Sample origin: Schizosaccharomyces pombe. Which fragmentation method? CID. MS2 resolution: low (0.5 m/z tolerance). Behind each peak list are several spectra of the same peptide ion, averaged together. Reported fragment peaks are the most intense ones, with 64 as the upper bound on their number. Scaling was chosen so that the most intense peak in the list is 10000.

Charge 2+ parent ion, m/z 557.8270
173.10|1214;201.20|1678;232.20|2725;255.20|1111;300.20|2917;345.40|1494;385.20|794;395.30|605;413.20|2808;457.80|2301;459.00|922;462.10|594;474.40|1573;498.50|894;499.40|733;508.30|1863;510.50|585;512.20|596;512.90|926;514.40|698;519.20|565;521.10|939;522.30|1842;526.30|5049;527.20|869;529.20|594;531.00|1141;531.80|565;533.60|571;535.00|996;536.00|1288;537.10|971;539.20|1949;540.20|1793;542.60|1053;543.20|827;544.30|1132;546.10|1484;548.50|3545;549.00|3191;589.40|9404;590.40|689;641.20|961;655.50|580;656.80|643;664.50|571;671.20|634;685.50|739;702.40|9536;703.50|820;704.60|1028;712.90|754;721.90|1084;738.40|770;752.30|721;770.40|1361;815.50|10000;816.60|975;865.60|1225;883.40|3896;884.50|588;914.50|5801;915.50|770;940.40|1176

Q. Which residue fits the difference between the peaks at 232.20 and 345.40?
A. With a residue mass of 113.08, leucine or isoleucine (L/I) matches the gap of 113.20.

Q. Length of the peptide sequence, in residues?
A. 10 residues in total.

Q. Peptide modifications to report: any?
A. Negative.

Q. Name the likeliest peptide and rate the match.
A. SLVILDELGR (99%)

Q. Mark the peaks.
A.
mz,ion
232.20,y2 +GR
345.40,y3 +L
474.40,y4 +E
589.40,y5 +D
702.40,y6 +L
815.50,y7 +I
914.50,y8 +V
457.80,y8++
514.40,y9++ +L
201.20,b2 +SL
300.20,b3 +V
413.20,b4 +I
526.30,b5 +L
770.40,b7 +DE
883.40,b8 +L
940.40,b9 +G
685.50,y6-NH3
395.30,b4-H2O
508.30,b5-H2O
752.30,b7-H2O
865.60,b8-H2O
173.10,a2
385.20,a4
548.50,p-H2O++
527.20,b5 isotope
590.40,y5 isotope
703.50,y6 isotope
816.60,y7 isotope
884.50,b8 isotope
915.50,y8 isotope